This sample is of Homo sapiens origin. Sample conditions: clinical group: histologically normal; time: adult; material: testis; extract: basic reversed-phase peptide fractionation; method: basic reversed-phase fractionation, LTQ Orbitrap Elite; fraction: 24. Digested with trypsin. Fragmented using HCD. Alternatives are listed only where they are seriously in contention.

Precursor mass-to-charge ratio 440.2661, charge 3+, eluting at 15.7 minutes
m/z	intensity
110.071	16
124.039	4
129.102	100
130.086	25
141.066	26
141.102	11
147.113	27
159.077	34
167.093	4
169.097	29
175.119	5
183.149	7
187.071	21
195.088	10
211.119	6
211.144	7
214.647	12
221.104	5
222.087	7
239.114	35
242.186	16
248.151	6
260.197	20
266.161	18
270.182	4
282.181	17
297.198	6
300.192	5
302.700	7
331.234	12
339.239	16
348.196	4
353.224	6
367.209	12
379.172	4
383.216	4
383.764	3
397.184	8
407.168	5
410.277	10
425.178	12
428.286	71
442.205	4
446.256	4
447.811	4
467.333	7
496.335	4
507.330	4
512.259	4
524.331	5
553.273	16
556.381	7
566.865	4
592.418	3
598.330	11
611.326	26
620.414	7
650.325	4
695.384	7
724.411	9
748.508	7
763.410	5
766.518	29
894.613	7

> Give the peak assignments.
147.113: y1+ +K | 260.197: y2+ +L | 331.234: y3+ +A | 428.286: y4+ +P | 214.647: y4++ | 556.381: y5+ +K | 766.518: y7+ +PL | 383.764: y7++ | 894.613: y8+ +K | 447.811: y8++ | 566.865: y10++ +TH | 187.071: b2+ +GE | 425.178: b4+ +TH | 553.273: b5+ +K | 650.325: b6+ +P | 763.410: b7+ +L | 446.256: b8++ +K | 129.102: y1-H2O+ | 130.086: y1-NH3+ | 242.186: y2-H2O+ | 410.277: y4-H2O+ | 270.182: y5-NH3++ | 407.168: b4-H2O+ | 159.077: a2+ | 397.184: a4+ | 141.102: internal PA-CO | 169.097: internal PA | 183.149: internal PL-CO | 211.119: internal TH-CO | 211.144: internal PL | 221.104: internal TH-H2O | 239.114: internal TH | 266.161: internal HK | 282.181: internal PAL | 339.239: internal KPL | 367.209: internal THK | 467.333: internal KPLK | 507.330: internal PLKPA | 620.414: internal PLKPAL | 110.071: H immonium

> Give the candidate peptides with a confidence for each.
GETHKPLKPALK
Conf.: 0.99
Other candidates: -